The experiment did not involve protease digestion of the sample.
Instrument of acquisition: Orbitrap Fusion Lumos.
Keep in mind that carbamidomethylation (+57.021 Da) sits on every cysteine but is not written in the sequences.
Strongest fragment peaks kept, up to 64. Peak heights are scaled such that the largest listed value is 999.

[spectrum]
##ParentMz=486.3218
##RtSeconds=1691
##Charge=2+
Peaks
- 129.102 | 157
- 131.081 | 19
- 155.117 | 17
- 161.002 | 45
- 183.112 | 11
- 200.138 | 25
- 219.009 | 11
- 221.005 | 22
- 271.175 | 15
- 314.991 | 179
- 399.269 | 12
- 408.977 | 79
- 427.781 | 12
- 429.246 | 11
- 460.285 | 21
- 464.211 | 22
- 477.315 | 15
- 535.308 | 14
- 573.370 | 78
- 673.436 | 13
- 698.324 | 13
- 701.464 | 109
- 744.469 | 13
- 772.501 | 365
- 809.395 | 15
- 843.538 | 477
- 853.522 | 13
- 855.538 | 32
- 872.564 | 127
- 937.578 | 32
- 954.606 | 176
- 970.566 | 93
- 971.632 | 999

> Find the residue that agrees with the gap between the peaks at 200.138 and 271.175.
Difference 71.037, in line with alanine (A) (residue mass 71.037).

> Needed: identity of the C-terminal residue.
V, valine.

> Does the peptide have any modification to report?
The answer is no.

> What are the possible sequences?
  KAAKIRVSV, 0.99

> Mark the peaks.
- 971.632: p
- 843.538: y8
- 772.501: y7
- 701.464: y6
- 573.370: y5
- 200.138: b2
- 460.285: y4
- 477.315: p-H2O++
- 271.175: b3
- 399.269: b4
- 427.781: b8++
- 183.112: b2-NH3

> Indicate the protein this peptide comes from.
General transcription factor IIH subunit 2-like protein (GTF2H2C, Q6P1K8, Homo sapiens), residues 190 to 198; it is shared, with other genes numbering 1.

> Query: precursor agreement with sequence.
From the calculated m/z, 486.3217, an error of +0.3 ppm follows.